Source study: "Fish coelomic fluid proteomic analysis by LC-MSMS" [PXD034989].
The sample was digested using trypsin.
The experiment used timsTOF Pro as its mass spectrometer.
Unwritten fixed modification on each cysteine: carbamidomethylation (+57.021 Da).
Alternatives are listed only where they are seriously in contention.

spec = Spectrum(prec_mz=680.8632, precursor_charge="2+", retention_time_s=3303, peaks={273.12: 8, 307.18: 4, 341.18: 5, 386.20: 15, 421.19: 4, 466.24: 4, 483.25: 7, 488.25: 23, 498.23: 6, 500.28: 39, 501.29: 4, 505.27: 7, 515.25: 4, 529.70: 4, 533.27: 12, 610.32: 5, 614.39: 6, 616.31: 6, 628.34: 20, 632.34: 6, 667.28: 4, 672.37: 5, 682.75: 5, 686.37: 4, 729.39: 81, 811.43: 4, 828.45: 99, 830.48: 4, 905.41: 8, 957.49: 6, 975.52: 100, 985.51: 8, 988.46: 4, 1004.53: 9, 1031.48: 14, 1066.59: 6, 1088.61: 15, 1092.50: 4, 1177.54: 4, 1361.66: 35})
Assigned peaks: 500.28 (y4); 628.34 (y5); 729.39 (y6); 828.45 (y7); 975.52 (y8); 1088.61 (y9); 273.12 (b3); 386.20 (b4); 533.27 (b5); 632.34 (b6); 483.25 (y4-NH3); 610.32 (y5-H2O); 811.43 (y7-NH3); 515.25 (b5-H2O); 505.27 (a5)
Candidate sequences:
- TGNLFVTQPLDR (0.99)
Calculated monoisotopic mass: 1359.7147 Da; Mass error: -2.1 ppm; Backbone bonds with an ion: 6 of 11; Precursor neutral mass: 1359.712 Da; Order not fixed by the main ion series: T1-N3, P9-R12